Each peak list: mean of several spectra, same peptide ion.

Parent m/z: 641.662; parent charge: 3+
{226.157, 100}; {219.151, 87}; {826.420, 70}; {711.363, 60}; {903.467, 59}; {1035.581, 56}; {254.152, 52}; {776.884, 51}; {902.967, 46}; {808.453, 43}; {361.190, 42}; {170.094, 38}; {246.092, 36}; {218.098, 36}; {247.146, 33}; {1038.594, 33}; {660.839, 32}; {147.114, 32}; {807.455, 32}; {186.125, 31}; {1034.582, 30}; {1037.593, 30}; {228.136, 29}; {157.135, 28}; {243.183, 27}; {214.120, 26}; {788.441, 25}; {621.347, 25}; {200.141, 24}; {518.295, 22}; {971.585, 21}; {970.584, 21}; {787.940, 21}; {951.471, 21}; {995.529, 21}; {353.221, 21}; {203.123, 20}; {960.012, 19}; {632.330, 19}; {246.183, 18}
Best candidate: K(co2)VVMTGPSKDNTPMFVK - 99%
Mods: carboxylation on K1
Elemental formula: C84H139N21O26S2
Share of listed intensity explained: 28%
Backbone bonds with an ion: 9 of 16
Fragment matches:
147.11	y1+
246.18	y2+
621.35	y5+
951.47	y8+
632.33	y11++
660.84	y12++
711.36	y13++
776.88	y14++
826.42	y15++
254.15	b2-H2O+
353.22	b3-H2O+

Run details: Origin (species): Escherichia coli. The spectra were recorded with HCD fragmentation.